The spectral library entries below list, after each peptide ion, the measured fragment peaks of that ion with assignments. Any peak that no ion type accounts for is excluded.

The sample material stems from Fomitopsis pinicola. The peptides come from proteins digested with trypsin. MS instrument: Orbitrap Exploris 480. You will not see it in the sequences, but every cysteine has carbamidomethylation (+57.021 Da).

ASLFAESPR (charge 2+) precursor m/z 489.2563
120.081 | 619 imm(F)
131.081 | 239 a2
159.076 | 120 b2
175.119 | 295 y1
254.150 | 272 b3-H2O
255.147 | 218 y2-NH3
272.161 | 136 b3
359.207 | 171 y3
559.285 | 1000 y5
706.351 | 923 b7
819.442 | 121 y7
P(correct): 99%

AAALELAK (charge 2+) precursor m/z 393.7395
129.102 | 1000 y1-H2O
130.086 | 539 y1-NH3
143.081 | 910 b2
147.112 | 795 y1
201.124 | 544 y2-NH3
218.150 | 357 y2
314.174 | 268 int. ALE
331.235 | 209 y3
356.218 | 134 int. LEL
385.207 | 345 int. AALE
460.280 | 228 y4
573.362 | 407 y5
644.399 | 753 y6
715.437 | 215 y7
P(correct): 99%

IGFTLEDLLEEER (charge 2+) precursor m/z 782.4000
120.081 | 1000 imm(F)
171.113 | 202 b2
175.119 | 283 y1
205.098 | 110 int. GF
215.138 | 139 int. TL
288.134 | 90 int. GFT-H2O
304.161 | 195 y2
306.145 | 163 int. GFT
358.162 | 119 int. LED
401.217 | 185 b4-H2O
433.208 | 95 y3
562.248 | 137 y4
675.333 | 217 y5
788.413 | 248 y6
903.446 | 542 y7
1032.477 | 809 y8
1145.572 | 570 y9
1246.609 | 404 y10
1450.687 | 227 y12
P(correct): 99%